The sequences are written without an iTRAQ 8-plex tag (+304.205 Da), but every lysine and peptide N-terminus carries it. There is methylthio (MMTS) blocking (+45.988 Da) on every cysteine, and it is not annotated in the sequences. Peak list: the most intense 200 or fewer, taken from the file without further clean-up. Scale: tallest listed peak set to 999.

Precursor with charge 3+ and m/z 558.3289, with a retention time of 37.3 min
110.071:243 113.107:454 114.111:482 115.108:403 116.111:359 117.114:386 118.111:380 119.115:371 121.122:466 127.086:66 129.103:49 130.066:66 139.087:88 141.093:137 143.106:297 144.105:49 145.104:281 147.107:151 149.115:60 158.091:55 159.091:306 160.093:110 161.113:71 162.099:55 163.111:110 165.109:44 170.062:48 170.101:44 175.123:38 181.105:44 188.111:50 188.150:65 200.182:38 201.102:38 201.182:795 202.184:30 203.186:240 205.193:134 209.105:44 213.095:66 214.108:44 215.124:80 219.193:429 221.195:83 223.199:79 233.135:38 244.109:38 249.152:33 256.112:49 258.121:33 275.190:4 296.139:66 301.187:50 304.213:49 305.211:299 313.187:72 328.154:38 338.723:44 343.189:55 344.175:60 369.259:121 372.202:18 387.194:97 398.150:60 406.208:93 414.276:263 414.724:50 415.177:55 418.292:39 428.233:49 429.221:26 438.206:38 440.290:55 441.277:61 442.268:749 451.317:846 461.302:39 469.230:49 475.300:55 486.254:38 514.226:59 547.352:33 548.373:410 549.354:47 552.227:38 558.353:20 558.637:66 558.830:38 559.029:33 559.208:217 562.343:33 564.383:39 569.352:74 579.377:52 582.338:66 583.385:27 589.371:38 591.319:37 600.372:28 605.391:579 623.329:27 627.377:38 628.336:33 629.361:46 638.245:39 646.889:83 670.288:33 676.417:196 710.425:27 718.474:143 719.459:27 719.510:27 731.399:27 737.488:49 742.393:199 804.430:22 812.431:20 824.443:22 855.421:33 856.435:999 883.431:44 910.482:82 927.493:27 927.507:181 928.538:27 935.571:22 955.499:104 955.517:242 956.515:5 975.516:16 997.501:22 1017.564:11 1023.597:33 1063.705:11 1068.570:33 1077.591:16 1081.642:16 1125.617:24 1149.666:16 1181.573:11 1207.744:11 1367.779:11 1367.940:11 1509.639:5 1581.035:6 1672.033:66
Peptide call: HWGGNVLGPK 0.99
PTMs: only the fixed ones; Elemental formula: C63[13C]14H121N21[15N]2O18; Share of listed intensity explained: 52%; Bonds covered: 8 of 9; Observed mass: 1671.965 Da; Order not fixed by the main ion series: W2-G3
Peak annotations:
110.07: immonium H
113.11: reporter ion
114.11: reporter ion
115.11: reporter ion
116.11: reporter ion
117.11: reporter ion
118.11: reporter ion
119.12: reporter ion
121.12: reporter ion
159.09: immonium W
305.21: cleaved tag
343.19: b3^2
414.28: a1
442.27: b1
451.32: y1
548.37: y2
605.39: y3
718.47: y4
742.39: b4
856.44: b5
927.51: a6
955.50: b6
1125.62: b8

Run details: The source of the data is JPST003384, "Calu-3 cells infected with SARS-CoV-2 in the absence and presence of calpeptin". Material from Homo sapiens was analysed. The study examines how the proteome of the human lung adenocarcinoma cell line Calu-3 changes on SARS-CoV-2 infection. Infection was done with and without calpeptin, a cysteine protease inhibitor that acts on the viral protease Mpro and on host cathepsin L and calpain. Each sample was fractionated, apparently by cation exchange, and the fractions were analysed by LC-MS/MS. The sample: strain: Calu-3; material: cells. The peptides come from proteins digested with trypsin. Instrument | TripleTOF 5600.